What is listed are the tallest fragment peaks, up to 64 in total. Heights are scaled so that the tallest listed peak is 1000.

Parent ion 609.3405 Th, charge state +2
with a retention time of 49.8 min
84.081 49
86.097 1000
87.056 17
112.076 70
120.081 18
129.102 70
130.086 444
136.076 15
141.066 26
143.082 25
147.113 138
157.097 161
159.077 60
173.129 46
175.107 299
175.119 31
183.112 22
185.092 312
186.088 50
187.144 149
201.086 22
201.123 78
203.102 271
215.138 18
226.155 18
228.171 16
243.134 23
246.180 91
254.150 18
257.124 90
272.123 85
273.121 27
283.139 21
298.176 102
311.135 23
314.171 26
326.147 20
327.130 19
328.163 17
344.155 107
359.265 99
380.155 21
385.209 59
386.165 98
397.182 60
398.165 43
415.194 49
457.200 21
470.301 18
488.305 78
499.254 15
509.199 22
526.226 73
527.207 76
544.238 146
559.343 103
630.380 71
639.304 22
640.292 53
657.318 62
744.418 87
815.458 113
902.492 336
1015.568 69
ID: TTISANAAEIVK [0.99]
Mods: none
Elemental formula: C52H92N14O19
Precursor error: +0.1 ppm
Share of listed intensity explained: 82%
Bonds covered: 10 of 11
Protein match: Allophycocyanin (apcB, A0A078K4M9)
Position in protein: 42-53
Observed mass: 1216.666 Da
Cleavage: one end was not made by the enzyme
Residues whose order the peaks leave open: none
Ion assignments: 147.11 [y1], 246.18 [y2], 359.27 [y3], 488.31 [y4], 559.34 [y5], 630.38 [y6], 744.42 [y7], 815.46 [y8], 902.49 [y9], 1015.57 [y10], 203.10 [b2], 129.10 [y1-H2O], 130.09 [y1-NH3], 228.17 [y2-H2O], 470.30 [y4-H2O], 185.09 [b2-H2O], 298.18 [b3-H2O], 385.21 [b4-H2O], 175.11 [a2], 141.07 [int. SA-H2O], 143.08 [int. AA], 159.08 [int. SA], 173.13 [int. IS-CO], 183.11 [int. IS-H2O], 186.09 [int. AN], 187.14 [int. TI-CO], 201.09 [int. AE], 201.12 [int. IS], 215.14 [int. TI], 243.13 [int. EI], 257.12 [int. ANA], 272.12 [int. AAE], 273.12 [int. SAN], 314.17 [int. AEI], 328.16 [int. ANAA], 344.16 [int. SANA], 386.17 [int. NAAE], 84.08 [K-NH3 immonium], 86.10 [L/I immonium], 87.06 [N immonium]

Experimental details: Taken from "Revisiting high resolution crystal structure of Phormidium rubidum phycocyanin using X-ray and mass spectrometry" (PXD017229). The sample was prepared from Phormidium rubidum A09DM. Sample details: strain: A09DM; material: purified phycocyanin; extract: Trypsin/Lys-C digest. Digestion enzyme: trypsin. These spectra were measured on Q Exactive.